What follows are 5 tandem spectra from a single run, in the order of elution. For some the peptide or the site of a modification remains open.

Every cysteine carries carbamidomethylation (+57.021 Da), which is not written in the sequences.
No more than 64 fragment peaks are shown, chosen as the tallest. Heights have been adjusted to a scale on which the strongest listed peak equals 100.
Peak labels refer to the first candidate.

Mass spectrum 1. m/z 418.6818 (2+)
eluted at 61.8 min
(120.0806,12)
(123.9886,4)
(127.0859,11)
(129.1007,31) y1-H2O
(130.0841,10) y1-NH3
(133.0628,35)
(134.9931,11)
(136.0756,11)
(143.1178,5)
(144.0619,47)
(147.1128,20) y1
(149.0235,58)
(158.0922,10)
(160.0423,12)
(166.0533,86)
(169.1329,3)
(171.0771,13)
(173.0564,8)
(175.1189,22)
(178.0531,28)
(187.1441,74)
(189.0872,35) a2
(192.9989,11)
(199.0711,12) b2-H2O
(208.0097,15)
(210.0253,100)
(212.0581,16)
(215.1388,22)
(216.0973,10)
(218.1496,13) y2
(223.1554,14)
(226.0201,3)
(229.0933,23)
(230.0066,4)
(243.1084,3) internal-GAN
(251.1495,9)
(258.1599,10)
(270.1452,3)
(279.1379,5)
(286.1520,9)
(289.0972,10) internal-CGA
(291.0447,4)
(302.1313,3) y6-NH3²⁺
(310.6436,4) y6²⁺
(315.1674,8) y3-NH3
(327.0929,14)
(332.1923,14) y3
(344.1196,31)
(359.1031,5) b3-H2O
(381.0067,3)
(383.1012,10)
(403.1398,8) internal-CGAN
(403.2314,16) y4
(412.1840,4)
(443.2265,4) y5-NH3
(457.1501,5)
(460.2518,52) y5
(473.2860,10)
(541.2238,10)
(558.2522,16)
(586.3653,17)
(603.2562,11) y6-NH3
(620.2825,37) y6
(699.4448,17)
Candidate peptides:
1) DTCGANAK (0.99)
Calculated mass: 835.3494 Da
Bonds covered: 6 of 7
Stretches of unproven order: D1-T2

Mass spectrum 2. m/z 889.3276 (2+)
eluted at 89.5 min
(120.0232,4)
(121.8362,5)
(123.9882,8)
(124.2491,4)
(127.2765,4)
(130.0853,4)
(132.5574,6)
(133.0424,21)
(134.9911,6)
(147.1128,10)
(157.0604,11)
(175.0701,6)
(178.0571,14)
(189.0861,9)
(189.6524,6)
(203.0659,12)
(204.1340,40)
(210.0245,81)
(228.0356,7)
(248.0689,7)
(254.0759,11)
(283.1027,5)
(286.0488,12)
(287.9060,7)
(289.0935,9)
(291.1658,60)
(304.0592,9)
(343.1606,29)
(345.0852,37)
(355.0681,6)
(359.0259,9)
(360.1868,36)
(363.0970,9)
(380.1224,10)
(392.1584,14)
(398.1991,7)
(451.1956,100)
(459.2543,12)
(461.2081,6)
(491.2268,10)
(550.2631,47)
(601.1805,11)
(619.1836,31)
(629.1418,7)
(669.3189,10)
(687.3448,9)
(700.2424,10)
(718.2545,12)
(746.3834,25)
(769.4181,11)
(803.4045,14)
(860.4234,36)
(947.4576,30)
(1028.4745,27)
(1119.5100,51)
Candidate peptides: unassigned

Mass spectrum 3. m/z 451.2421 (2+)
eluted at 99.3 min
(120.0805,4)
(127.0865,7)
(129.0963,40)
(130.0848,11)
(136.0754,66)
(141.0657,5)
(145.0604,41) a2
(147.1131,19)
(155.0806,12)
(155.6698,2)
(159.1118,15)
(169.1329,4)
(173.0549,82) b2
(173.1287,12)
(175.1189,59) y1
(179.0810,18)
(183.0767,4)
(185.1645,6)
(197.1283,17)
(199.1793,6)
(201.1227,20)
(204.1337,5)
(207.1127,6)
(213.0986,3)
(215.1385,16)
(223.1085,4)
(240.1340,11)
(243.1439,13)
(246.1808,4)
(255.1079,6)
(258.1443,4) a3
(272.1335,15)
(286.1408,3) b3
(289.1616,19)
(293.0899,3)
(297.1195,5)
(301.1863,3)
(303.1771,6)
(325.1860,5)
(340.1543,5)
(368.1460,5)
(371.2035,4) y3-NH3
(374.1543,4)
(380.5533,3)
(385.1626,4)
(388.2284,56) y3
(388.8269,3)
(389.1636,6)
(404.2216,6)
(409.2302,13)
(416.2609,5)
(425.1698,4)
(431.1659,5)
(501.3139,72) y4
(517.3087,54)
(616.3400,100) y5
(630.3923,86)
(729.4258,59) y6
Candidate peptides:
1) GDLDINVR (0.95)
Calculated mass: 900.4665 Da
Bonds covered: 5 of 7
Stretches of unproven order: G1-D2, N6-V7

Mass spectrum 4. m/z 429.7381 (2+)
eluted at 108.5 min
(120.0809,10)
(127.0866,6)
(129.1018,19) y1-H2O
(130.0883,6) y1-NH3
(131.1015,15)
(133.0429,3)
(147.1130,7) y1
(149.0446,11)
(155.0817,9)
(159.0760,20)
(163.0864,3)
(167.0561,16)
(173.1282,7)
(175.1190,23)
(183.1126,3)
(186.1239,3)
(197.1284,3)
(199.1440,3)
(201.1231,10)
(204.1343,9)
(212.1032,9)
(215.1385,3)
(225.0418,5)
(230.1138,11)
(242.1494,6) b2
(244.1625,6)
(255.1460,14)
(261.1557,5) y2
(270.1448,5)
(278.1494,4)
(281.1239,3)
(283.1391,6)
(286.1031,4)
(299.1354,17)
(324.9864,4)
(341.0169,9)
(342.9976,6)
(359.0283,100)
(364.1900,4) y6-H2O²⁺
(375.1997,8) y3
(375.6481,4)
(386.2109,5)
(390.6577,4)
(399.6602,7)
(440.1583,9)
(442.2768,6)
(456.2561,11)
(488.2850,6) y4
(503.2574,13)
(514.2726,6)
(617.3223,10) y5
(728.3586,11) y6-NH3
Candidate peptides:
1) IQEINNK (0.90)
Calculated mass: 857.4607 Da
Bonds covered: 5 of 6
Stretches of unproven order: I1-Q2

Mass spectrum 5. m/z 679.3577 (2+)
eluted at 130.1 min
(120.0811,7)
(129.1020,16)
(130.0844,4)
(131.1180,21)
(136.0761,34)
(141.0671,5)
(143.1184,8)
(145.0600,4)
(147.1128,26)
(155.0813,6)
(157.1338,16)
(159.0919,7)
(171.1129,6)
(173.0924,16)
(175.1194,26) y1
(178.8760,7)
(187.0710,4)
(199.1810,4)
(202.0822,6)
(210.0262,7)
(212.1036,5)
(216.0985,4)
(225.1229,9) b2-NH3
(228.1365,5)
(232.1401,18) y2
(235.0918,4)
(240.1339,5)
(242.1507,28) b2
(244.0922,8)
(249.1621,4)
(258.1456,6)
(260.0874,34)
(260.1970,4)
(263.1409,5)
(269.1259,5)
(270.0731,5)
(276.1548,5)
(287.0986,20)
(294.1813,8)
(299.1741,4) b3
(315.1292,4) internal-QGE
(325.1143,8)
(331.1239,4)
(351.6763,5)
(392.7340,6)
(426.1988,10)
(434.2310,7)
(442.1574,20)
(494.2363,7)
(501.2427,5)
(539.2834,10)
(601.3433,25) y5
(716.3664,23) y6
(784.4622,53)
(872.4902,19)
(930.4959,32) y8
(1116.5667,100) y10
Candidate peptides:
1) LQGETLDQQLGR (0.90)
Calculated mass: 1356.6997 Da
Bonds covered: 7 of 11
Stretches of unproven order: L1-Q2, T5-L6, Q8-L10

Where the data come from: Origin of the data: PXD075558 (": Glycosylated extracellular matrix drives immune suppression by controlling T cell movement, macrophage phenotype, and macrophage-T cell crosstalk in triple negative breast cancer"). Species: Homo sapiens. Proteins were subjected to digestion with trypsin. Instrument used: Q Exactive.